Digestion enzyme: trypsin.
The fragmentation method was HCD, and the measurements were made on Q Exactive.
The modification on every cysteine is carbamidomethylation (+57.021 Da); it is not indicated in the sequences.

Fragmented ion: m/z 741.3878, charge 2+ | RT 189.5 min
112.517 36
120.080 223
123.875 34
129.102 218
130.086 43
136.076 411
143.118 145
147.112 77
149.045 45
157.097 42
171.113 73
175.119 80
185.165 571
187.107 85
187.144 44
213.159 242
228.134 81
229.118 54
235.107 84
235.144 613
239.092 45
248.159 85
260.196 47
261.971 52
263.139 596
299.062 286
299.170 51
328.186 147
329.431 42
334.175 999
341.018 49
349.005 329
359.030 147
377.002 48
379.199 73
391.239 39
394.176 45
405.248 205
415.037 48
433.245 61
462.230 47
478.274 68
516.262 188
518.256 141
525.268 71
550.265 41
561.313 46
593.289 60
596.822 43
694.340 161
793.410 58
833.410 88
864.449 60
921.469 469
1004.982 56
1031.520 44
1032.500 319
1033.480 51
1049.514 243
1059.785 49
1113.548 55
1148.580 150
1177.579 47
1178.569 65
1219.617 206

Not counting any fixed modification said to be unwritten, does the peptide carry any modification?
No modification to report.

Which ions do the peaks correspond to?
y1+ +K (147.112), y2+ +T (248.159), y3+ +M (379.199), y4+ +V (478.274), y5+ +D (593.289), y6+ +T (694.340), y7+ +V (793.410), y8+ +A (864.449), y9+ +G (921.469), y10+ +Q (1049.514), y10++ (525.268), y11+ +V (1148.580), y12+ +A (1219.617), b2+ +VY (263.139), b3+ +A (334.175), b4+ +V (433.245), y1-H2O+ (129.102), y1-NH3+ (130.086), y10-H2O+ (1031.520), y10-NH3+ (1032.500), y10-H2O++ (516.262), a2+ (235.144), a4+ (405.248), int. AV-CO (143.118), int. AV (171.113), int. VQ (228.134), int. YA (235.107), int. AVQ (299.170), int. YAVQ (462.230), Y immonium (136.076)

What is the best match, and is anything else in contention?
1. VYAVQGAVTDVMTK - confident, 99%